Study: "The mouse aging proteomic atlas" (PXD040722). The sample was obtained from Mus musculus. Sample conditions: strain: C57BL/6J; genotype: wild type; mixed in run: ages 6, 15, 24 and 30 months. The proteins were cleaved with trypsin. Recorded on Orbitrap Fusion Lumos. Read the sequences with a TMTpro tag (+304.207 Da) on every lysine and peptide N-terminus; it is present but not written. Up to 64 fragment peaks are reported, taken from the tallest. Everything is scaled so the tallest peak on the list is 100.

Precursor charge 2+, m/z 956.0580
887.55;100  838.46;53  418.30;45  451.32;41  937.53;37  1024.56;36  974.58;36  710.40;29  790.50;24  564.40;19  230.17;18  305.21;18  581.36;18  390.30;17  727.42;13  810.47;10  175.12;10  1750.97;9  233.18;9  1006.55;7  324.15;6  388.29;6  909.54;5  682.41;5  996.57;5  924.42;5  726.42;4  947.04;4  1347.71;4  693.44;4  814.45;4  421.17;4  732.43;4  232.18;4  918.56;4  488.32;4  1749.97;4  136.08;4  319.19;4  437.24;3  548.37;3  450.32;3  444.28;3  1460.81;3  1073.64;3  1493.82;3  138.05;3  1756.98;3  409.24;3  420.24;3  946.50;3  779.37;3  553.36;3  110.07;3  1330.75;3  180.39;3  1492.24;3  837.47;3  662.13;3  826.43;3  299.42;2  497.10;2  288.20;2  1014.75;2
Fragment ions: 136.08 imm(Y), 305.21 tag ion, 324.15 int PPE, 390.30 a1+, 418.30 b1+, 421.17 int YEQ, 437.24 int PPEI, 444.28 y5++, 451.32 y1+, 553.36 a2+, 564.40 y2+, 581.36 b2+, 682.41 a3+, 693.44 y3+, 710.40 b3+, 790.50 y4+, 810.47 a4+, 838.46 b4+, 887.55 y5+, 909.54 a5+, 937.53 b5+, 947.04 p-H2O++, 974.58 y6+, 996.57 a6+, 1006.55 b6-H2O+, 1024.56 b6+, 1073.64 y7+, 1330.75 y9+, 1347.71 b9+, 1493.82 y10+
Peptide: LYEQVSPPEIK
How sure: confident
PTMs: only the fixed ones | Elemental formula: C76[13C]14H145N15[15N]4O25 | Theoretical neutral mass: 1910.1010 Da | Matched intensity: 78% | Cleavages seen: 10 of 10 | Taxon: Mus musculus | Precursor neutral mass: 1910.101 Da